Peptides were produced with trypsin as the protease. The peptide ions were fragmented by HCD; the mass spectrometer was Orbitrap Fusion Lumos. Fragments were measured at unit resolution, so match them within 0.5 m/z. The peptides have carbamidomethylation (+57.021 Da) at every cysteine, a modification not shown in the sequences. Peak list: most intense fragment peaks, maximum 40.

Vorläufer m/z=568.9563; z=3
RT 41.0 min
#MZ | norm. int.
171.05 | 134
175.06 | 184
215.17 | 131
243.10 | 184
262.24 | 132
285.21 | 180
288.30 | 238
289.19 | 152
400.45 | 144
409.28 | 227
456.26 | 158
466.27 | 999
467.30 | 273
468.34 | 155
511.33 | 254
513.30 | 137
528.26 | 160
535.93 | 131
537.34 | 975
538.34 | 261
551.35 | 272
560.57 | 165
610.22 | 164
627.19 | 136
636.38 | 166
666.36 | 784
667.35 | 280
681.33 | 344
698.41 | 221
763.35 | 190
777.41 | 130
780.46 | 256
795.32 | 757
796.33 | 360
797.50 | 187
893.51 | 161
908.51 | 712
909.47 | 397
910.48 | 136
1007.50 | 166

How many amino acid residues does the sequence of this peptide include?
16 residues in total.

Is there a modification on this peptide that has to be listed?
The answer is no.

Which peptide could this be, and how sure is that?
GLDNLNAVLEEAGFSR
Match confidence: 0.99

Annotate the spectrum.
b2 = 171.05, y1 = 175.06, y2 = 262.24, y3 = 409.28, y4 = 466.27, y4 iso1 = 467.30, b10-18^2 = 511.33, b5 = 513.30, y5 = 537.34, y5 iso1 = 538.34, y6 = 666.36, y6 iso1 = 667.35, b7-17 = 681.33, b7 = 698.41, y7-18 = 777.41, b8-17 = 780.46, y7 = 795.32, y7 iso1 = 796.33, b9-17 = 893.51, y8 = 908.51, y8 iso1 = 909.47, y9 = 1007.50

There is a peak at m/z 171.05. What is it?
m/z 171.05 is b2: the first 2 residues (GL), charge 1+.

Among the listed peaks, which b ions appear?
b2, b5 and b7.